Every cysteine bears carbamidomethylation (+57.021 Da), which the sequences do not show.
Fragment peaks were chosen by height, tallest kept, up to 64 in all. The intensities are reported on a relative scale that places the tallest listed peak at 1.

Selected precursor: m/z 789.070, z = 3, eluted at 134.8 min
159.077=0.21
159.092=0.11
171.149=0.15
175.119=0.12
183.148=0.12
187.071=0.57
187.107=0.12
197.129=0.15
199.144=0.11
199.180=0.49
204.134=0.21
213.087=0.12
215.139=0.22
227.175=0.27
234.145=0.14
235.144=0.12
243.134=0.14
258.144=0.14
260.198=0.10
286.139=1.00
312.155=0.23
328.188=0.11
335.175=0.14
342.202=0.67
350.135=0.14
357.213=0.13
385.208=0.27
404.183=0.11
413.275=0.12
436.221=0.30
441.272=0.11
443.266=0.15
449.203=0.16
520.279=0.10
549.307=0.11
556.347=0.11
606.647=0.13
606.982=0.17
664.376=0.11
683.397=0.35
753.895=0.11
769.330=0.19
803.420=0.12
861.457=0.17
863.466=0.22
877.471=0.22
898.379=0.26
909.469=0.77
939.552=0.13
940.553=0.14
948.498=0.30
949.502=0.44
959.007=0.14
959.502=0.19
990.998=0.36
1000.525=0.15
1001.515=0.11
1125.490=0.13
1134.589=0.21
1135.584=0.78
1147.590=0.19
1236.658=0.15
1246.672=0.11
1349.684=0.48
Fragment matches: {"204.134": "y2 +GK", "335.175": "y3 +M", "436.221": "y4 +T", "549.307": "y5 +I", "863.466": "y8 +SQV", "1000.525": "y9 +H", "1147.590": "y10 +F", "1246.672": "y11 +V", "753.895": "y13 2+ +IM(+15.99)", "909.469": "y16 2+ +PDV", "990.998": "y17 2+ +Y", "187.071": "b2 +GE", "286.139": "b3 +V", "385.208": "b4 +V", "187.107": "y2-NH3", "877.471": "y16-CH4SO 2+", "959.007": "y17-CH4SO 2+", "159.077": "a2", "258.144": "a3", "357.213": "a4", "312.155": "internal-PDV", "328.188": "internal-EVV", "959.502": "y17-CH4SO 2+ isotope"}
Match: GEVVYPDVIM(+15.99)VFHSQVITMGK (prob. 99%)
Modifications: oxidation on M10 | Molecular formula: C107H169N25O31S2 | Monoisotopic mass: 2364.1858 Da | Intensity explained: 42% | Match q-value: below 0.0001 | Protein's organism: Aquifex aeolicus | Neutral mass: 2364.188 Da | Order taken from the database: G1-E2, P6-V8, I9-M10, S14-V16, G20-K21

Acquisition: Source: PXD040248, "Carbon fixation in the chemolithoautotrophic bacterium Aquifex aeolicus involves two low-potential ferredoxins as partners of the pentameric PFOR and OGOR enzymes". Organism of origin: Aquifex aeolicus. Recorded for this sample: strain: VF5; material: cells; medium: SME mineral medium with thiosulfate under H2/CO2; time: late exponential phase; extract: total protein extract (5% SDS), S-Trap digestion. The peptides come from proteins digested with trypsin. Note that the data were acquired on Q Exactive with HCD fragmentation.